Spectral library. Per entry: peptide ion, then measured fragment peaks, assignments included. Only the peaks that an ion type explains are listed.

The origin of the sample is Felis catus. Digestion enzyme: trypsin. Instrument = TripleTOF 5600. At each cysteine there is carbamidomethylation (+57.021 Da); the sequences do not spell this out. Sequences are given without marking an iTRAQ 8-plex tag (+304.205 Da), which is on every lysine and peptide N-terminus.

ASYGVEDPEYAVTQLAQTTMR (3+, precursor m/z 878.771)
136.075	70	imm. Y
175.117	31	y1
199.107	11	internal PE-CO
227.101	35	internal PE
230.114	20	internal TQ
235.109	7	internal YA
306.160	7	y2
342.131	9	internal EDP
376.245	35	b1
390.173	11	y3-NH3
407.204	8	y3
445.270	7	b2-H2O
461.203	8	internal PEYA
463.282	13	b2
508.255	13	y4
626.346	18	b3
636.313	20	y5
683.366	31	b4
707.349	53	y6
782.435	31	b5
820.445	25	y7
911.484	24	b6
948.495	16	y8
1026.509	100	b7
1049.554	25	y9
1148.598	17	y10
1252.598	44	b9
Match confidence: 99%

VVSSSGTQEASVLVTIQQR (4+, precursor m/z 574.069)
158.094	8	y1-NH3
175.119	29	y1
185.166	10	internal VL-CO
187.107	7	internal VS
201.125	6	internal VT
213.160	6	internal VL
230.114	8	internal TQ
240.099	7	internal QE-H2O
258.108	9	internal QE
286.148	7	y2-NH3
303.183	9	y2
305.209	18	intact tag
329.146	6	internal QEA
376.286	12	a1
404.279	100	b1
414.204	7	y3-NH3
431.242	26	y3
503.344	62	b2
544.320	35	y4
572.375	8	b3-H2O
590.384	16	b3
628.331	6	y5-NH3
645.373	81	y5
659.412	6	b4-H2O
677.407	6	b4
744.432	63	y6
764.433	7	b5
821.459	6	b6
857.527	37	y7
1043.615	10	y9
1161.609	8	b9-H2O
Match confidence: 99%

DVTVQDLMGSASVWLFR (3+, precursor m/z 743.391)
158.094	12	y1-NH3
159.092	22	imm. W
175.119	52	y1
201.125	15	internal VT
244.091	22	internal QD
305.159	21	y2-NH3
322.190	19	y2
420.236	100	b1
435.267	21	y3
519.310	38	b2
602.341	53	b3-H2O
620.349	76	b3
701.406	11	b4-H2O
719.411	43	b4
807.436	17	y6
847.490	19	b5
962.513	82	b6
965.533	13	y8
1022.528	14	y9
1075.592	14	b7
1153.596	23	y10
Match confidence: 99%